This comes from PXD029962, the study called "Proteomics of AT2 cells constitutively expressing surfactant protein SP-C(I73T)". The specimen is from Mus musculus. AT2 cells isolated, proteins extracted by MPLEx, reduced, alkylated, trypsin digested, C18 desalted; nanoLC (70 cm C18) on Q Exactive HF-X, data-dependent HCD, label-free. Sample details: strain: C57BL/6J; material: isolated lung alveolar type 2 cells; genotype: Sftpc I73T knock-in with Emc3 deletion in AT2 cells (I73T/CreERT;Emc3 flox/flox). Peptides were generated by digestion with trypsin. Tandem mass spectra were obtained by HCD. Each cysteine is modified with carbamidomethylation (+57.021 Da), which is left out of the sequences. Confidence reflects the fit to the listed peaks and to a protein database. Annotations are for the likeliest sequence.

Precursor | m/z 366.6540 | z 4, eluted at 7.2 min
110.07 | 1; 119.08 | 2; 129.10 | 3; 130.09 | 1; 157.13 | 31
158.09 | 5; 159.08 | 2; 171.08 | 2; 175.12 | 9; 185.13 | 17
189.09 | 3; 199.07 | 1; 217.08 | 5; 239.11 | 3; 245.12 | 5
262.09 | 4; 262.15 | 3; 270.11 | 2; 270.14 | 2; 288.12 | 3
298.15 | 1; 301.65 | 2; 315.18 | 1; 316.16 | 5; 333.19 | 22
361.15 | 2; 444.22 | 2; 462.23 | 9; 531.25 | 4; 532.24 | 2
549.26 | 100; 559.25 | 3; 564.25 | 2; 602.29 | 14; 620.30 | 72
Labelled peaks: 110.07 (imm H); 129.10 (y1-H2O); 130.09 (y1-NH3); 262.09 (b2); 361.15 (b3); 564.25 (y5)
Match: TCVADESHAGCEK - 90%
Mods: only the fixed ones | Intensity explained: 4% | Cleavages seen: 3 of 12 | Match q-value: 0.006 | Neutral mass: 1462.587 Da